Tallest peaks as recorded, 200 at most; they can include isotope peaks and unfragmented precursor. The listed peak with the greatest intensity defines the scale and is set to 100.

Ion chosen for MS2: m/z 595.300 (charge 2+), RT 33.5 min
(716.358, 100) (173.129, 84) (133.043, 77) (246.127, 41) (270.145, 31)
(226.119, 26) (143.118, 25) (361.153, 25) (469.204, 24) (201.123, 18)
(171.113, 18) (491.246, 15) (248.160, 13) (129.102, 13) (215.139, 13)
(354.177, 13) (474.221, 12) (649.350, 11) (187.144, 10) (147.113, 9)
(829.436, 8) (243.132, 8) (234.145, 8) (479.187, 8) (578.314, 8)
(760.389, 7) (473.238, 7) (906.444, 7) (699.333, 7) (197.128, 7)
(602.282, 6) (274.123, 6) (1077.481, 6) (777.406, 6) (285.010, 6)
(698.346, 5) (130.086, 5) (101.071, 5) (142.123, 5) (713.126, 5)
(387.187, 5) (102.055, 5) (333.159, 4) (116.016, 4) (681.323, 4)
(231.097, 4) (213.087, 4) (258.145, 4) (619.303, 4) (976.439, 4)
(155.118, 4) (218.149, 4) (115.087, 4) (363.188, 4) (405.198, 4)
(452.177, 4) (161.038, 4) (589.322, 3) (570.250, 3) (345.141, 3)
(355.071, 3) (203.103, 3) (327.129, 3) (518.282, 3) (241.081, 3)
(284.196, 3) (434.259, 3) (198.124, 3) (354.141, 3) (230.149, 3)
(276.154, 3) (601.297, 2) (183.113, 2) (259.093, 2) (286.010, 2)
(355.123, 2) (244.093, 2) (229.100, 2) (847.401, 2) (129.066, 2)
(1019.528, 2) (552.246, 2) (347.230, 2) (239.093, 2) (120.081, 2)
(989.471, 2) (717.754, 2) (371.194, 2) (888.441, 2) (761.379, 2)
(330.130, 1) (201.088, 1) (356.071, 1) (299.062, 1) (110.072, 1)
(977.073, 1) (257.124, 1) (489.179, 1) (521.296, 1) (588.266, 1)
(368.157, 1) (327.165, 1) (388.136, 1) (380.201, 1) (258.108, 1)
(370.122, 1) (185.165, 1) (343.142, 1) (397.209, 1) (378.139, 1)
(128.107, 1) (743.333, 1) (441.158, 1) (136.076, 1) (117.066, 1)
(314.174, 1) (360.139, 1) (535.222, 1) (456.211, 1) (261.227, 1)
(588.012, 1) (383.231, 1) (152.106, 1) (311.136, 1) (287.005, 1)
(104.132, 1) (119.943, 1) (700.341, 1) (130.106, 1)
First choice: SLC[+57.0215]IPQQDTK - 99%
Calculated monoisotopic mass: 1188.5809 Da
Explained intensity: 53%
Bond coverage: 8 of 9
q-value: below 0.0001
Source protein: Lipoprotein (FUT82_07175, A0A0B7GTN9)
Location: 264-273
Stretches of unproven order: S1-L2
Identified fragments: 147.113 y1 | 248.160 y2 | 363.188 y3 | 491.246 y4 | 619.303 y5 | 716.358 y6 | 829.436 y7 | 989.471 y8 | 201.123 b2 | 361.153 b3 | 129.102 y1-H2O | 130.086 y1-NH3 | 230.149 y2-H2O | 473.238 y4-H2O | 474.221 y4-NH3 | 601.297 y5-H2O | 602.282 y5-NH3 | 698.346 y6-H2O | 699.333 y6-NH3 | 183.113 b2-H2O | 343.142 b3-H2O | 173.129 a2 | 333.159 a3 | 327.129 int QDT-H2O | 345.141 int QDT | 354.177 int PQQ | 469.204 int PQQD | 570.250 int PQQDT | 101.071 immonium Q | 133.043 immonium C(cam) | 130.106 y1-H2O 13C | 700.341 y6-NH3 13C
Apparently also in the isolation window: AVLEQAGSSLSK (2+, m/z 595.33): 171.113 b2 | 234.145 y2 | 284.196 b3 | 347.230 y3 | 434.259 y4 | 521.296 y5 | 578.314 y6 | 649.350 y7 | 777.406 y8

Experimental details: Experimental condition: material: cell pellet. Enzyme: trypsin. The measurements were made on Q Exactive.